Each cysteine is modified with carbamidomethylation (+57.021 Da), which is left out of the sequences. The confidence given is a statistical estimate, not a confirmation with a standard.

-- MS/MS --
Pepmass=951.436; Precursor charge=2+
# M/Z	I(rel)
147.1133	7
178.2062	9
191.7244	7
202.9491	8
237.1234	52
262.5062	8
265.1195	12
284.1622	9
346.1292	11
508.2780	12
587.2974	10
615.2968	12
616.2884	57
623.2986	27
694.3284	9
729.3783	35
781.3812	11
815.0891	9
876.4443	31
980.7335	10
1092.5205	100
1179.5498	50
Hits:
* TYTDELSPVDSAN(+0.98)DVFK	confident
Matched intensity: 58%
Bond coverage: 8 of 16
Species: Trichoplusia ni
Residues the ladder does not order: T1-Y2, T3-L6, P8-D10, D14-F16
Peak labels: [(1092.5205, "y10"), (237.1234, "a2"), (1179.5498, "y11"), (623.2986, "y5"), (508.2780, "y4"), (265.1195, "b2"), (781.3812, "y7"), (694.3284, "y6"), (284.1622, "int. SPV"), (147.1133, "y1")]

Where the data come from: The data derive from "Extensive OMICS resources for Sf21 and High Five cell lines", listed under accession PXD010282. The study's record names Spodoptera frugiperda and Trichoplusia ni. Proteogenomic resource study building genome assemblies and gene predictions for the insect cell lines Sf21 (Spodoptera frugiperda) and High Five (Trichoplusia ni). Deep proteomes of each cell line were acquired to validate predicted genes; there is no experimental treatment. The sample: strain: High Five; material: cells; extract: tryptic peptides, high pH reversed-phase prefractionated; method: MaxQuant Andromeda peak list, HCD FTMS. Proteolysis was carried out with trypsin. The software merged each recognised isotope cluster into one peak at charge 1.